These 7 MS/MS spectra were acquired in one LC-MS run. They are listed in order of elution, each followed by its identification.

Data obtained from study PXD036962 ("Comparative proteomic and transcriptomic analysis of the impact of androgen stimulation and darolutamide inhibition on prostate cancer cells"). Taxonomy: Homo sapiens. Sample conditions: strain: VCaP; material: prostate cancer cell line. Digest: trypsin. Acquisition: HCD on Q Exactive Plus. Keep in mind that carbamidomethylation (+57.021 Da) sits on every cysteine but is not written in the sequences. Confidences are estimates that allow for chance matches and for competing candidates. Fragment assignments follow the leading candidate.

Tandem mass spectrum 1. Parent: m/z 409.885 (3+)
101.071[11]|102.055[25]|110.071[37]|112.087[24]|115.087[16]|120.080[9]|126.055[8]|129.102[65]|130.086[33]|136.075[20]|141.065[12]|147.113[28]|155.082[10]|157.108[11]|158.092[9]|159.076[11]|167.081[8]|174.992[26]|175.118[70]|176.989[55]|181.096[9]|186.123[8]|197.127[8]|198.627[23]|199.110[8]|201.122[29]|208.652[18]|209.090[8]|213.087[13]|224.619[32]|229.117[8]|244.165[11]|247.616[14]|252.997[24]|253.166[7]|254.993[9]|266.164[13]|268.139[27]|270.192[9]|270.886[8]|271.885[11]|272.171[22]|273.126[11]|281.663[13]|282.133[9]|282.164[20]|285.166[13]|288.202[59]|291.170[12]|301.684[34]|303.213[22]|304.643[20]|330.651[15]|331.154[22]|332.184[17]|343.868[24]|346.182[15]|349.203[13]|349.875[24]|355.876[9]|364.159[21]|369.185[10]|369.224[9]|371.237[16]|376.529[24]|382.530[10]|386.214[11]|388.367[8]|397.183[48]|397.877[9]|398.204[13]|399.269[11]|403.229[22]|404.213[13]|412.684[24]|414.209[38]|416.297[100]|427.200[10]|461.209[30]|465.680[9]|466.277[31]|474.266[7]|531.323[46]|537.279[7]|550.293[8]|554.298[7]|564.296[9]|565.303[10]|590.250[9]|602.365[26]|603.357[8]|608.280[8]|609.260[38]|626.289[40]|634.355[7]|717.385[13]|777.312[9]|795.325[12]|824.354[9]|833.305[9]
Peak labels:
147.113 → y1 +K
303.213 → y2 +R
416.297 → y3 +I
208.652 → y3^2+
531.323 → y4 +D
266.164 → y4^2+
602.365 → y5 +A
301.684 → y5^2+
717.385 → y6 +D
550.293 → y9^2+ +REP
285.166 → b2 +QR
414.209 → b3 +E
626.289 → b5 +PD
129.102 → y1-H2O
130.086 → y1-NH3
399.269 → y3-NH3
268.139 → b2-NH3
397.183 → b3-NH3
608.280 → b5-H2O
609.260 → b5-NH3
304.643 → b5-H2O^2+
795.325 → b7-NH3
101.071 → a1
386.214 → a3
404.213 → precursor-NH3^3+
102.055 → imm E
112.087 → imm R-NH3
Peptide: QREPDADIRK (confidence 0.99)
Modifications: none
Monoisotopic mass: 1226.6367 Da
Protein match: Protein HGH1 homolog (HGH1, Q9BTY7)
Residues: 278-287
Organism: Homo sapiens
Precursor neutral mass: 1226.633 Da

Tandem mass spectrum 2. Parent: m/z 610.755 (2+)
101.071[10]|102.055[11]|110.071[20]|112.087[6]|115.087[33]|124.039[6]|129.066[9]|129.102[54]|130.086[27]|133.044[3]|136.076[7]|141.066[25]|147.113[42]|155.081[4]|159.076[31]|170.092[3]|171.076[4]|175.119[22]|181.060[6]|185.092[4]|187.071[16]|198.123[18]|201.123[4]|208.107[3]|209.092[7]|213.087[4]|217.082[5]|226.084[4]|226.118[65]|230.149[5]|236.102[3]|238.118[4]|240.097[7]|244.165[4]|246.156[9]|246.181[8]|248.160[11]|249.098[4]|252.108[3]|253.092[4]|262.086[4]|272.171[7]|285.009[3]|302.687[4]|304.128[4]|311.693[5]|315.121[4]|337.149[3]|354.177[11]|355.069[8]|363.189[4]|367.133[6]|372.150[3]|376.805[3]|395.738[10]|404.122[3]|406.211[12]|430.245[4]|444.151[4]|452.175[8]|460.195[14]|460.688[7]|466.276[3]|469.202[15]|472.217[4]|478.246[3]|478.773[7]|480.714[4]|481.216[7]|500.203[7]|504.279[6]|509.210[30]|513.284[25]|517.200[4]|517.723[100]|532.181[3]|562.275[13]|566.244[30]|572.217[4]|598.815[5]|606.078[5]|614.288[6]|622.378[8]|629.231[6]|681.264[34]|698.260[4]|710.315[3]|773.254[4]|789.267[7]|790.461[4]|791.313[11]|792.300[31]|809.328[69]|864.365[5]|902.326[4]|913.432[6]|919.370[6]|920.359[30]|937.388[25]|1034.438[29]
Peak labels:
147.113 → y1 +K
246.181 → y2 +V
406.211 → y3 +C
566.244 → y4 +C
681.264 → y5 +D
809.328 → y6 +Q
937.388 → y7 +Q
1034.438 → y8 +P
517.723 → y8^2+
187.071 → b2 +GE
129.102 → y1-H2O
130.086 → y1-NH3
791.313 → y6-H2O
792.300 → y6-NH3
919.370 → y7-H2O
920.359 → y7-NH3
460.195 → y7-H2O^2+
460.688 → y7-NH3^2+
509.210 → y8-NH3^2+
159.076 → a2
198.123 → int PQ-CO
226.118 → int PQ
354.177 → int PQQ
372.150 → int QQD
404.122 → int QDC
469.202 → int PQQD
532.181 → int QQDC
629.231 → int PQQDC
789.267 → int PQQDCC
101.071 → imm Q
102.055 → imm E
133.044 → imm C(cam)
Peptide: GEPQQDCCVK (confidence 0.99)
Modifications: only the fixed ones
Monoisotopic mass: 1219.4962 Da
Protein match: Histone-lysine N-methyltransferase EHMT1 (EHMT1, Q9H9B1)
Residues: 13-22
Organism: Homo sapiens
Precursor neutral mass: 1219.495 Da

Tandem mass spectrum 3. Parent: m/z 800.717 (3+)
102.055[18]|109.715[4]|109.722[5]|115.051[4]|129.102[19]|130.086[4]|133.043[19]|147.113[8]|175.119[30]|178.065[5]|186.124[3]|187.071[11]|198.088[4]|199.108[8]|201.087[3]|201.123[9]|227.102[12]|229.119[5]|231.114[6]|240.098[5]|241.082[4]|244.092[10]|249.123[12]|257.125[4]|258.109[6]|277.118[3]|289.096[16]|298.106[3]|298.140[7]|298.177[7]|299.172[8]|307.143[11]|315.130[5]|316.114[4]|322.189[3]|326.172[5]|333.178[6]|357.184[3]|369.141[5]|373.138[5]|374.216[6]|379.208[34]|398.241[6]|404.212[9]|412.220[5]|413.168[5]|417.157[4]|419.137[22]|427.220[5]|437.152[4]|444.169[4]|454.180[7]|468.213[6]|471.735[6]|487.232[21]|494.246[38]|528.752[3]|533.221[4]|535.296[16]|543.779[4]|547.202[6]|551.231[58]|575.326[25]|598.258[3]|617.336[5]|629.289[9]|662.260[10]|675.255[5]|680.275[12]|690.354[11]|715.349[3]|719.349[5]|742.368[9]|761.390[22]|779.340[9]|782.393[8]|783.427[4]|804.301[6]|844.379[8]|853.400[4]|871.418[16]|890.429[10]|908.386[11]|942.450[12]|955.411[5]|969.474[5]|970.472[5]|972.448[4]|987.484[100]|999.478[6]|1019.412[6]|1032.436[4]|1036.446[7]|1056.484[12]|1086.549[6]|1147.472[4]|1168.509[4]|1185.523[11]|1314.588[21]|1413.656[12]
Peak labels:
175.119 → y1 +R
575.326 → y6
186.124 → b2 +KG
629.289 → b6
742.368 → b7 +L
871.418 → b8 +E
942.450 → b9 +A
471.735 → b9^2+
999.478 → b10 +G
1056.484 → b11 +G
528.752 → b11^2+
1185.523 → b12 +E
1314.588 → b13 +E
1413.656 → b14 +V
969.474 → y10-NH3
970.472 → y20-NH3^2+
249.123 → b5-NH3^2+
853.400 → b8-H2O
1168.509 → b12-NH3
240.098 → int EAG-H2O
244.092 → int GGE
258.109 → int EAG
298.106 → int EAD-H2O
298.140 → int PEA
315.130 → int GQE
316.114 → int EAD
326.172 → int EVP
373.138 → int GGEE
102.055 → imm E
Peptide: KGQEADLEAGGEEVPEANGSAGKR picked at isotope +1 (confidence 0.90)
Modifications: none
Monoisotopic mass: 2398.1361 Da
Precursor neutral mass: 2399.129 Da (M+1 peak)

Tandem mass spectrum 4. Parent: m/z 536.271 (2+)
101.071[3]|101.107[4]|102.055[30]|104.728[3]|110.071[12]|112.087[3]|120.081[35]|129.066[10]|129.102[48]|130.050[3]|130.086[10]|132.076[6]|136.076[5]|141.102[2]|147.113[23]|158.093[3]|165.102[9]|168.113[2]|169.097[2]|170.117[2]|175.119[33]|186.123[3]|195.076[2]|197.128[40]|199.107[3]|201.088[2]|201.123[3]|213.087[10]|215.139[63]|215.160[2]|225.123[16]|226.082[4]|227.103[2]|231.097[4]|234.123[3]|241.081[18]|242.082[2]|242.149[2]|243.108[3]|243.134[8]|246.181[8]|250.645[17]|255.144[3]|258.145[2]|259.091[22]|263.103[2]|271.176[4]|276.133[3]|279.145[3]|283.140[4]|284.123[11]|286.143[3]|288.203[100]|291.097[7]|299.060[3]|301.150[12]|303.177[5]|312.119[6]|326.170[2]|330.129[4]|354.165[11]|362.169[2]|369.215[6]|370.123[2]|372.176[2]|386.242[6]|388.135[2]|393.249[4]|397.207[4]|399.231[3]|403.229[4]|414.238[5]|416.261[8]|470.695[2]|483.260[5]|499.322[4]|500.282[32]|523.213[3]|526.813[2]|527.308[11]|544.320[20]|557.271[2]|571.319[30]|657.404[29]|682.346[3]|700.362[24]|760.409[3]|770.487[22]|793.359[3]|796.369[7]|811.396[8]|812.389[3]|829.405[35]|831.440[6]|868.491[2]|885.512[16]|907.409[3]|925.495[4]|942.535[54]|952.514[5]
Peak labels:
175.119 → y1 +R
288.203 → y2 +I
403.229 → y3 +D
500.282 → y4 +P
250.645 → y4^2+
571.319 → y5 +A
700.362 → y6 +E
829.405 → y7 +E
243.134 → b2 +EI
372.176 → b3 +E
158.093 → y1-NH3
271.176 → y2-NH3
483.260 → y4-NH3
682.346 → y6-H2O
811.396 → y7-H2O
225.123 → b2-H2O
354.165 → b3-H2O
102.055 → a1
215.139 → a2
141.102 → int AP-CO
169.097 → int AP
201.088 → int EA
213.087 → int PD
231.097 → int EE-CO
241.081 → int EE-H2O
259.091 → int EE
284.123 → int APD
312.119 → int EEA-H2O
326.170 → int PDI
330.129 → int EEA
397.207 → int APDI
112.087 → imm R-NH3
Peptide: EIEEAPDIR (confidence 0.99)
Modifications: none
Monoisotopic mass: 1070.5244 Da
Protein match: RNA polymerase II subunit A C-terminal domain phosphatase (CTDP1, Q9Y5B0)
Residues: 615-623
Organism: Homo sapiens
Precursor neutral mass: 1070.527 Da
Likely also present: KGDIIQLQR, charge 2, m/z 535.82; its peaks: b2 186.123, b3 301.150, y2 303.177, y3 416.261, y4 544.320, y5 657.404, y6 770.487, y7 885.512, y8 942.535

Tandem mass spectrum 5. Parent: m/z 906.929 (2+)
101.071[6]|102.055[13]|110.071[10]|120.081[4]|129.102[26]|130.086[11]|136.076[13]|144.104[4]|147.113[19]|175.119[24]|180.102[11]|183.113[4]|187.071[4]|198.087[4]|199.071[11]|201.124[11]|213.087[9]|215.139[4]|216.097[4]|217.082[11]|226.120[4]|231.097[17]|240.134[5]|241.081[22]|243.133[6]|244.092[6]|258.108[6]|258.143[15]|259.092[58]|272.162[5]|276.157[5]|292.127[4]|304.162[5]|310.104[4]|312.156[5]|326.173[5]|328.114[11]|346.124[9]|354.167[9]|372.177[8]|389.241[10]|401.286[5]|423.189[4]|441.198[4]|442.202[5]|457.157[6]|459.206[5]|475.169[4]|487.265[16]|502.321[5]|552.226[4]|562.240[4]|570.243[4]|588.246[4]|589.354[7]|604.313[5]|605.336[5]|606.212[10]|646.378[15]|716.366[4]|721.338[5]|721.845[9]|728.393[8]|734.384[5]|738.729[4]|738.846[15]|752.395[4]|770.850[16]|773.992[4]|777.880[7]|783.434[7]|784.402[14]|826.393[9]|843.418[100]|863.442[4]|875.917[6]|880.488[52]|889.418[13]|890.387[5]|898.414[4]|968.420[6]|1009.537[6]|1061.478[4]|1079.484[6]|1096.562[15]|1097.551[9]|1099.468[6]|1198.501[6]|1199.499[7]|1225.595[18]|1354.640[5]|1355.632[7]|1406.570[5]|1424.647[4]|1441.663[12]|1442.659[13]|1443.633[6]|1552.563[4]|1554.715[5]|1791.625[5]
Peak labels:
147.113 → y1 +K
276.157 → y2 +E
389.241 → y3 +L
502.321 → y4 +L
589.354 → y5 +S
646.378 → y6 +G
783.434 → y7 +H
880.488 → y8 +P
1009.537 → y9 +E
1096.562 → y10 +S
1225.595 → y11 +E
1354.640 → y12 +E
1441.663 → y13 +S
721.338 → y13^2+
777.880 → y14^2+ +I
259.092 → b2 +EE
372.177 → b3 +I
459.206 → b4 +S
588.246 → b5 +E
129.102 → y1-H2O
130.086 → y1-NH3
258.143 → y2-H2O
604.313 → y11-H2O^2+
1424.647 → y13-NH3
241.081 → b2-H2O
354.167 → b3-H2O
441.198 → b4-H2O
570.243 → b5-H2O
102.055 → a1
231.097 → a2
898.414 → precursor-NH3^2+
328.114 → int SEE-H2O
346.124 → int SEE
475.169 → int EESE
605.336 → int PHGSLL
110.071 → imm H
1355.632 → y12 isotope
1442.659 → y13 isotope
Peptide: EEISEESEPHGSLLEK (confidence 0.99)
Modifications: none
Monoisotopic mass: 1811.8425 Da
Protein match: Zinc finger protein 3 homolog (ZFP3, Q96NJ6)
Residues: 12-27
Organism: Homo sapiens
Precursor neutral mass: 1811.843 Da

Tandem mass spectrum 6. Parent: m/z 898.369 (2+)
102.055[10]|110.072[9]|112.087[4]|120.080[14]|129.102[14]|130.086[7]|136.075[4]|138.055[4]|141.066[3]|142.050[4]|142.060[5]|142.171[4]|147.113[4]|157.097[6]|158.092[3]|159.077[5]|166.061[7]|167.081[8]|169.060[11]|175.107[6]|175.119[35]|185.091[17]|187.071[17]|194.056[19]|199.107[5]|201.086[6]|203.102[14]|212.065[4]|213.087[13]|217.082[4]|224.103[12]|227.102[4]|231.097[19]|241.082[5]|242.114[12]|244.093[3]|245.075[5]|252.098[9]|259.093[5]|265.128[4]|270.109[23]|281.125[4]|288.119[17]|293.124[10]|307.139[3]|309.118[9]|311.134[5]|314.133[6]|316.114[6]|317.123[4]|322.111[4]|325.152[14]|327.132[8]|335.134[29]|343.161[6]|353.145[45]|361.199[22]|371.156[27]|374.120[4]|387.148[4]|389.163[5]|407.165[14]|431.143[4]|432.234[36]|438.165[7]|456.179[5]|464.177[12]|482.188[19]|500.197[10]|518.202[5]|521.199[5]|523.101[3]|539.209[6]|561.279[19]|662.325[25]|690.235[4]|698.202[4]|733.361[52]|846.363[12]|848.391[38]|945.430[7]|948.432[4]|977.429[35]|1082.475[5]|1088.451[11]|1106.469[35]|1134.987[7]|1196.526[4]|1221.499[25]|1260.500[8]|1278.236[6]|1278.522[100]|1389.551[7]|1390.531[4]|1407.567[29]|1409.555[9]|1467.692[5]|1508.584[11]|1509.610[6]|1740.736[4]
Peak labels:
175.119 → y1 +R
361.199 → y2 +W
432.234 → y3 +A
561.279 → y4 +E
662.325 → y5 +T
733.361 → y6 +A
848.391 → y7 +D
977.429 → y8 +E
1106.469 → y9 +E
1221.499 → y10 +D
1278.522 → y11 +G
1407.567 → y12 +E
187.071 → b2 +EG
288.119 → b3 +T
389.163 → b4 +T
518.202 → b5 +E
158.092 → y1-NH3
1088.451 → y9-H2O
1260.500 → y11-H2O
1389.551 → y12-H2O
1390.531 → y12-NH3
169.060 → b2-H2O
270.109 → b3-H2O
371.156 → b4-H2O
500.197 → b5-H2O
102.055 → a1
159.077 → a2
175.107 → int TT-CO
185.091 → int TT-H2O
201.086 → int EA
203.102 → int TT
213.087 → int TE-H2O
217.082 → int DE-CO
231.097 → int TE
241.082 → int EE-H2O
245.075 → int DE
259.093 → int EE
316.114 → int EDA
374.120 → int DEE
431.143 → int EGDE
112.087 → imm R-NH3
Peptide: EGTTEGDEEDATEAWR (confidence 0.99)
Modifications: none
Monoisotopic mass: 1794.7180 Da
Protein match: Vacuolar fusion protein MON1 homolog A (MON1A, Q86VX9)
Residues: 234-249
Organism: Homo sapiens
Precursor neutral mass: 1794.723 Da

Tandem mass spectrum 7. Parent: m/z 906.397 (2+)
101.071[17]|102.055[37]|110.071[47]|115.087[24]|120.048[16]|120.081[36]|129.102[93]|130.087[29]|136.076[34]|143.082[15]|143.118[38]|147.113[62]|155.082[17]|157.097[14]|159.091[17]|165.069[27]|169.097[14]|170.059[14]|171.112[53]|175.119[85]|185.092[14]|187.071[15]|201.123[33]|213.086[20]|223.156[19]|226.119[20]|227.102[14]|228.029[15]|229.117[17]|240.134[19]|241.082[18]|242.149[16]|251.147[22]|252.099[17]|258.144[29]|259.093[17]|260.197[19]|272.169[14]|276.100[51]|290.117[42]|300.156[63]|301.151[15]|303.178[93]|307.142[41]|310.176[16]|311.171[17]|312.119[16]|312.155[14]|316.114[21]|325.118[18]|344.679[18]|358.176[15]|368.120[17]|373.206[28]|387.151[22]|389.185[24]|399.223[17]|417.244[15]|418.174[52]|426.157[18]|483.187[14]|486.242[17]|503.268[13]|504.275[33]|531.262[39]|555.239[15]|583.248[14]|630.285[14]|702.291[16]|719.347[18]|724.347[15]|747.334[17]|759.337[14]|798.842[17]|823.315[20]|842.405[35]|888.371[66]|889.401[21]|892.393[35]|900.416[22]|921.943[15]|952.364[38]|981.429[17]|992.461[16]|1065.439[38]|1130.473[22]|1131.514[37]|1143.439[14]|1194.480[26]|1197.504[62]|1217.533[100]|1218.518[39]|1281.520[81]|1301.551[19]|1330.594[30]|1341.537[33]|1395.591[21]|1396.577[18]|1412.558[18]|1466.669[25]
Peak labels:
175.119 → y1 +R
303.178 → y2 +Q
823.315 → y6
952.364 → y7 +E
1065.439 → y8 +L
1194.480 → y9 +E
1281.520 → y10 +S
143.082 → b2 +AA
290.117 → b3 +M(ox)
418.174 → b4 +Q
531.262 → b5 +L
747.334 → b7 +SE
630.285 → y5-CH4SO
888.371 → y7-CH4SO
1217.533 → y10-CH4SO
226.119 → b3-CH4SO
842.405 → b8-H2O
115.087 → a2
389.185 → int M(ox)QL
101.071 → imm Q
102.055 → imm E
Peptide: AAM(ox)QLSELEEEM(ox)DQR (confidence 0.99)
Modifications: oxidation on M3 and oxidation on M12
Monoisotopic mass: 1810.7713 Da
Protein match: Ras and EF-hand domain-containing protein (RASEF, Q8IZ41)
Residues: 198-212
Organism: Homo sapiens
Precursor neutral mass: 1810.779 Da